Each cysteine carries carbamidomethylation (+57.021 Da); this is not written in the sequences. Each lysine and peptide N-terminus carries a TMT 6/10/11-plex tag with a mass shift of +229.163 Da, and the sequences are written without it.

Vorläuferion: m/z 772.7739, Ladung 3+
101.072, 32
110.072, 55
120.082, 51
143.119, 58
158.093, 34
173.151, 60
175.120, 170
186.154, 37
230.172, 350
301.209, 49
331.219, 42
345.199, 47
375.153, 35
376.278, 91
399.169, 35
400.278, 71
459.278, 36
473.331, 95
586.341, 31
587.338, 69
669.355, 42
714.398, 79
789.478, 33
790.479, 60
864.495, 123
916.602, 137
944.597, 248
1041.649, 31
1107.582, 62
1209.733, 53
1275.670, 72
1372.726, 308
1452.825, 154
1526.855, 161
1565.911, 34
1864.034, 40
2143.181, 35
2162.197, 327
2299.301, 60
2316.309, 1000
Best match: TQQKPPAGADLSQTFIR, near certain
Formula: C97[13C]8H172N26[15N]2O30
Precursor mass error: -0.2 ppm
Intensity explained: 68%
Bonds covered: 9 of 16
Protein match: Orotate phosphoribosyltransferase (pyrE, Q0KF45)
Position in protein: 2-18
Protein's organism: Cupriavidus necator
Measured neutral mass: 2315.300 Da
Order not shown by the fragments: P6-A7, G8-D10, S12-I16
Matched peaks: parent at 2316.309, cleaved tag at 230.172, y13 at 1372.726, b4 at 944.597, y1 at 175.120, b10 at 1452.825, a4 at 916.602, y7 at 864.495, y12 at 1275.670, b3 at 587.338, y10 at 1107.582, b7 at 1209.733, immonium F at 120.082, b1 at 331.219, b14-H2O at 1864.034, b2 at 459.278, b11 at 1565.911, y1-NH3 at 158.093, immonium Q at 101.072, b5 at 1041.649

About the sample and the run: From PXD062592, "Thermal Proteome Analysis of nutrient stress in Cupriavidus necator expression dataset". organism=Cupriavidus necator H16. Digestion protease: trypsin. MS used: Q Exactive. Note that fragments of known charge are reported as if singly charged.